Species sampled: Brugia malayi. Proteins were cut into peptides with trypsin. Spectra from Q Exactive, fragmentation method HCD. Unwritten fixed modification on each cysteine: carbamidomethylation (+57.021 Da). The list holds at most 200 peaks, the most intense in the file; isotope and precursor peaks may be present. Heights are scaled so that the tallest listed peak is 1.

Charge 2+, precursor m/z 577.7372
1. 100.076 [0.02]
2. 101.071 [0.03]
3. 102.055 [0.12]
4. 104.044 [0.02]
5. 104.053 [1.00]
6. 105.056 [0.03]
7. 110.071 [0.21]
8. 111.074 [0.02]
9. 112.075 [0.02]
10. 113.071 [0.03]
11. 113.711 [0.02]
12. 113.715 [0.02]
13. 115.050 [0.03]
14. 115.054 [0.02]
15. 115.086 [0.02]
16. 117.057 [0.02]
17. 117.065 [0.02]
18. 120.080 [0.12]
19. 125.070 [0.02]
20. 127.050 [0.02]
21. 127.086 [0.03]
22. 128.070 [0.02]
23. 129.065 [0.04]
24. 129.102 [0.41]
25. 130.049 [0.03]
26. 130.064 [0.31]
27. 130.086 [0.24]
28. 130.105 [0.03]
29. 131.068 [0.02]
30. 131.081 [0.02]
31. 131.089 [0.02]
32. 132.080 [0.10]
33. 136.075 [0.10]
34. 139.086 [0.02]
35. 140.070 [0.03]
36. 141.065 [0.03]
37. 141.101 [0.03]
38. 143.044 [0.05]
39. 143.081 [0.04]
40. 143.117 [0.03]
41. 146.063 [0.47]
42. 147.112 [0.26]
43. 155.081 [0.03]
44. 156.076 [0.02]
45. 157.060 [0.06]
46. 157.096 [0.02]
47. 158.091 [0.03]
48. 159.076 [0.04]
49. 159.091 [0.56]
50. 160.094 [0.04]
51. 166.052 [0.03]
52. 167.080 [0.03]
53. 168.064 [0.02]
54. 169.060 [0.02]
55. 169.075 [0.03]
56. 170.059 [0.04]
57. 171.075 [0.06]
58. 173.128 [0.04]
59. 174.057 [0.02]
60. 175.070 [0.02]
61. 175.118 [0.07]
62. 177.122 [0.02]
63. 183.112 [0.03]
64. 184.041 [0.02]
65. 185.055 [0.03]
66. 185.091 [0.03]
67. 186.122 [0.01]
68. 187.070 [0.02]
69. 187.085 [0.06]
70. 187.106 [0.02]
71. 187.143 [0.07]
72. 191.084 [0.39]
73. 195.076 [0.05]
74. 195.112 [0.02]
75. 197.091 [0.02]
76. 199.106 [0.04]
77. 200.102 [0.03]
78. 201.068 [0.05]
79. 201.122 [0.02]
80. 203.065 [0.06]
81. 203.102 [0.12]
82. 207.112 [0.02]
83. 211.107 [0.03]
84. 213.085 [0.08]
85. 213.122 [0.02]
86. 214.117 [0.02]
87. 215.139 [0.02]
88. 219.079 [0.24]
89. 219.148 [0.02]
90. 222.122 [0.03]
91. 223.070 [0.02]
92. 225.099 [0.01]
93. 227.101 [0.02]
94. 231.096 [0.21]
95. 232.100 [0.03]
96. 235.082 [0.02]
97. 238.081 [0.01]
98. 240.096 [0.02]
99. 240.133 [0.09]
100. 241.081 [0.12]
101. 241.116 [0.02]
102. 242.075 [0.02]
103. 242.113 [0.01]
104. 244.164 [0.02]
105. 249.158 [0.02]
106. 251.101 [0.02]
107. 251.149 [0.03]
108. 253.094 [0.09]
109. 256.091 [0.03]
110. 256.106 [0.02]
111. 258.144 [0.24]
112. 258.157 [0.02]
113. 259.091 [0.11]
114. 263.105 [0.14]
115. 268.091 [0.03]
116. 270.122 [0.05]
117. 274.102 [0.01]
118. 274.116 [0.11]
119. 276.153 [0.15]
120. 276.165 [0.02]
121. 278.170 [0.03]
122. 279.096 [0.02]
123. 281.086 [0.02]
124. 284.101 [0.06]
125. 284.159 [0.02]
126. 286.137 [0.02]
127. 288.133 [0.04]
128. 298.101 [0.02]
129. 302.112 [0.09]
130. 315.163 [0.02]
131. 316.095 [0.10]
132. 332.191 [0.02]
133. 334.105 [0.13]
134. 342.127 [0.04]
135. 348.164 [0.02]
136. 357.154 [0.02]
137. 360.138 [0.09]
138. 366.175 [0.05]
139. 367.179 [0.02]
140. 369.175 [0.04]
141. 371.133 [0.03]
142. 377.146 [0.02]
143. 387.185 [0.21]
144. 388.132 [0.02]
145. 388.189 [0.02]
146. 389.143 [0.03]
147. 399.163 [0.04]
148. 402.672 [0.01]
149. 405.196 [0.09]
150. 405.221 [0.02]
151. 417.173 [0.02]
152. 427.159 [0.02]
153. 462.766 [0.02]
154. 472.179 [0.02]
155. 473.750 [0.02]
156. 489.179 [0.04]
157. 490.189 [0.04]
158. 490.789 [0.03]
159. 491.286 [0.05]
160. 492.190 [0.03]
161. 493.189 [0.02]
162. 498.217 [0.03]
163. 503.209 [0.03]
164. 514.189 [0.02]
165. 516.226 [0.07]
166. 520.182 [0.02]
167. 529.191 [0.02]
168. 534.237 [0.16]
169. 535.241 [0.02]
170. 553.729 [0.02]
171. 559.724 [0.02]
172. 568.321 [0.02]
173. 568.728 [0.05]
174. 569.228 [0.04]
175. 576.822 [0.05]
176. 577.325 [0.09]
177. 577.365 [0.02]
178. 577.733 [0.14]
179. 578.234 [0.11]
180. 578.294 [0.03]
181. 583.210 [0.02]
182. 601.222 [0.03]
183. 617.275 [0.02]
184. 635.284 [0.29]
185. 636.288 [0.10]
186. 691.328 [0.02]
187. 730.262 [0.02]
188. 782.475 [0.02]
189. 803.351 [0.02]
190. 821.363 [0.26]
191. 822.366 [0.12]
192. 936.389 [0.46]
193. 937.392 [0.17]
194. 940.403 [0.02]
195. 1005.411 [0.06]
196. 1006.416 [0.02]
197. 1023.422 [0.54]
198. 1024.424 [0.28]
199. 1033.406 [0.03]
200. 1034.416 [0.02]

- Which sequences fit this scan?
  MSDWTEEEK [0.99]

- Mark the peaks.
  E immonium at 102.055 | M immonium at 104.053 | M immonium isotope at 105.056 | y1-H2O at 129.102 | y1-NH3 at 130.086 | y1 at 147.112 | W immonium at 159.091 | W immonium isotope at 160.094 | internal SD-CO at 175.070 | internal SD-H2O at 185.055 | a2 at 191.084 | b2-H2O at 201.068 | internal SD at 203.065 | internal TE-CO at 203.102 | internal TE-H2O at 213.085 | b2 at 219.079 | internal TE at 231.096 | internal TE isotope at 232.100 | internal EE-H2O at 241.081 | y2-H2O at 258.144 | internal EE at 259.091 | internal WT-H2O at 270.122 | internal DW-CO at 274.116 | y2 at 276.153 | internal WT at 288.133 | internal DW at 302.112 | b3-H2O at 316.095 | b3 at 334.105 | internal TEE-H2O at 342.127 | internal TEE at 360.138 | internal SDW-H2O at 371.133 | y3-H2O at 387.185 | internal EEE at 388.132 | y3-H2O isotope at 388.189 | internal SDW at 389.143 | internal WTE-H2O at 399.163 | y6-NH3^2+ at 402.672 | y3 at 405.196 | internal WTE at 417.173 | internal TEEE at 489.179 | internal SDWT at 490.189 | a4 at 492.190 | a4 isotope at 493.189 | y8-H2O^2+ at 503.209 | y4-H2O at 516.226 | b4 at 520.182 | y4 at 534.237 | y4 isotope at 535.241 | prec-H2O^2+ at 568.728 | prec-H2O^2+ isotope at 569.228 | prec^2+ at 577.733 | prec^2+ isotope at 578.234 | y5-H2O at 617.275 | y5 at 635.284 | y5 isotope at 636.288 | y6-H2O at 803.351 | y6 at 821.363 | y6 isotope at 822.366 | y7 at 936.389 | y7 isotope at 937.392 | y8-H2O at 1005.411 | y8-H2O isotope at 1006.416 | y8 at 1023.422 | y8 isotope at 1024.424

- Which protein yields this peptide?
  Papain family cysteine protease containing protein (Bm99, A0A4E9FL21), residues 122 to 130 (not unique: other genes encoding it, 7).

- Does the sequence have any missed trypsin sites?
  Missed sites: 0.

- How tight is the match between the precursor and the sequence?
  Expected m/z 577.7372; deviation +0.1 ppm.